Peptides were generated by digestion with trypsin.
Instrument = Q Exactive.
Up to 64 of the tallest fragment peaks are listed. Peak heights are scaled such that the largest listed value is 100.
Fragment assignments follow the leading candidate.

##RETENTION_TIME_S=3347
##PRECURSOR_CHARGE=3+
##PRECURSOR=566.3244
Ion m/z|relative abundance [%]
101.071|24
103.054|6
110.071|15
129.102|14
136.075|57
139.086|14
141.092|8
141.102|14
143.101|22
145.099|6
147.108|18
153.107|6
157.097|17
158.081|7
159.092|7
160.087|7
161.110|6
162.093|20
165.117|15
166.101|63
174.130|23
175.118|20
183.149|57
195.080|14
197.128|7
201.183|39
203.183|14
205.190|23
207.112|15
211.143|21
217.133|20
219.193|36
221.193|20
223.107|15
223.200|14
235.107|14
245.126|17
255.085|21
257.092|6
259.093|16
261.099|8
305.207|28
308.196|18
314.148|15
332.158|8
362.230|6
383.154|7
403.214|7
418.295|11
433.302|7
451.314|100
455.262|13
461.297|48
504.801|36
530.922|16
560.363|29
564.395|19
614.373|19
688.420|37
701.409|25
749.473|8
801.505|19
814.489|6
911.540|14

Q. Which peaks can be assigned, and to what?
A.
451.314	y1+ +K[iTRAQ8plex]
614.373	y2+ +Y
701.409	y3+ +S
814.489	y4+ +L
911.540	y5+ +P
504.801	y6++ +P
235.107	b2+ +FS
332.158	b3+ +P
433.302	y1-H2O+
314.148	b3-H2O+
207.112	a2+
308.196	internal-PIP
455.262	internal-PIPF
136.075	Y immonium
305.207	tag ion

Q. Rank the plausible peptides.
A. FSPIPFPPLSYK[iTRAQ8plex]
ID confidence: secure, 99%

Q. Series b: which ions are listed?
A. b2 and b3.